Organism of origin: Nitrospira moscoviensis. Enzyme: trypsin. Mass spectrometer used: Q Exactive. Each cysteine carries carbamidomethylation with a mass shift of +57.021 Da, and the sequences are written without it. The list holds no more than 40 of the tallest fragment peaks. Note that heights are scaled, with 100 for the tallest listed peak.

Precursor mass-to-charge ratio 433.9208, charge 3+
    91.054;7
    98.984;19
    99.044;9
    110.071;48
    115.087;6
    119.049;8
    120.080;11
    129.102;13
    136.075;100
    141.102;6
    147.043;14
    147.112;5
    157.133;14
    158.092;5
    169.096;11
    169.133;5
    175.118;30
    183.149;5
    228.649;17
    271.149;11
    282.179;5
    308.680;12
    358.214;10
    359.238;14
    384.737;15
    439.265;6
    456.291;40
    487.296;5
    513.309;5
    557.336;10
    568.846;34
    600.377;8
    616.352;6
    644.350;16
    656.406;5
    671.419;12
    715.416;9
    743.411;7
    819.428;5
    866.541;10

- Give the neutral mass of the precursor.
  It comes to 1298.741 Da, via (m/z − 1.00728) × 3.

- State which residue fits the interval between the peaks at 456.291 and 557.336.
  The observed gap, 101.045, agrees with the residue mass of threonine (T), 101.048.

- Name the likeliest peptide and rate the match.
  YGGRPLVTPALR - almost certain

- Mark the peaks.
  136.075 → imm(Y)
141.102 → internal PA-CO
158.092 → y1-NH3
169.096 → internal PA
175.118 → y1
228.649 → y4++
271.149 → internal GGR
282.179 → internal PAL
359.238 → y3
439.265 → y4-NH3
456.291 → y4
557.336 → y5
568.846 → y11++
616.352 → a6
644.350 → b6
656.406 → y6
743.411 → b7
866.541 → y8

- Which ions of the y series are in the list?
  y1, y3, y4, y5, y6, y8 and y11.